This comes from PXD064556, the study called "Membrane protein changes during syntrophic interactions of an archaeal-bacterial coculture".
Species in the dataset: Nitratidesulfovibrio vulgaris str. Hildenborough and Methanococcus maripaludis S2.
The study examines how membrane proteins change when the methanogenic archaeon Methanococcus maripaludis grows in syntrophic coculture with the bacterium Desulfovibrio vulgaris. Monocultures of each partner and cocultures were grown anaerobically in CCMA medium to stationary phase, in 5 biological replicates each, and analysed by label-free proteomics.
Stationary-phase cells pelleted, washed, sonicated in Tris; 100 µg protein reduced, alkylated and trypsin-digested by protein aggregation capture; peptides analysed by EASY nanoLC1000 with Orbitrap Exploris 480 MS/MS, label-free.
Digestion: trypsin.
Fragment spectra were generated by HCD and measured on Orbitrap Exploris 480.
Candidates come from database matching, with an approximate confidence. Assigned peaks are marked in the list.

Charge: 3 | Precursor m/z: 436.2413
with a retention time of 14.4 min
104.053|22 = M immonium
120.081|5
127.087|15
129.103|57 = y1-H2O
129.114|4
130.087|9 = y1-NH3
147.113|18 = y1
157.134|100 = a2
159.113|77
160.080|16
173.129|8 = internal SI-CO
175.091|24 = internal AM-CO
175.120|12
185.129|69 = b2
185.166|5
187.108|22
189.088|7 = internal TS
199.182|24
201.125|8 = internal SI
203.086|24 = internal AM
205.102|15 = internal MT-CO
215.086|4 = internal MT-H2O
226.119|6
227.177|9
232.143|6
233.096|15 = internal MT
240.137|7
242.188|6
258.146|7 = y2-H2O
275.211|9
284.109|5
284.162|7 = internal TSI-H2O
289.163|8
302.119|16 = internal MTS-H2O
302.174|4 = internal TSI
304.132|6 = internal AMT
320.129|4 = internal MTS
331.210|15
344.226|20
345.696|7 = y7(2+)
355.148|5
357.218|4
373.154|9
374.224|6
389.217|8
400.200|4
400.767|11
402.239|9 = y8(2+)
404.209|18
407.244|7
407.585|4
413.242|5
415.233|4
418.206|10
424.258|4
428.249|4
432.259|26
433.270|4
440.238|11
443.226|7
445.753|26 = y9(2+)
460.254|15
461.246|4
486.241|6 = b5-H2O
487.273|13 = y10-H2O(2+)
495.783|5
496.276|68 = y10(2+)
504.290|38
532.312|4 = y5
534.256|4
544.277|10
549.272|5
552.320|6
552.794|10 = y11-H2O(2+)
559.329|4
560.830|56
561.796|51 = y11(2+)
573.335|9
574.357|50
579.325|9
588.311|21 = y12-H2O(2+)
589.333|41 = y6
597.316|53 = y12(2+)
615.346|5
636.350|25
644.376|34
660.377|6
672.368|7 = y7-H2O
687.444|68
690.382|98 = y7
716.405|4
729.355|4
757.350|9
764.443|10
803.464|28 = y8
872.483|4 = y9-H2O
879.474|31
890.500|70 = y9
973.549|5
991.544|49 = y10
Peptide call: IAMTSITGKGAEK (0.99)
Formula: C55H99N15O19S
Calculated mass: 1305.6962 Da
Precursor error: +4.5 ppm
Explained intensity: 54%
Bond coverage: 9 of 12
Residues whose order the peaks leave open: K9-E12
Further peaks fit a co-eluting peptide: SVLKDKGFTVGR [z=3] - y1 at 175.120, b2 at 187.108, y2 at 232.143, y3 at 331.210, y4 at 432.259, y5 at 579.325, y6 at 636.350, y7 at 764.443, y8 at 879.474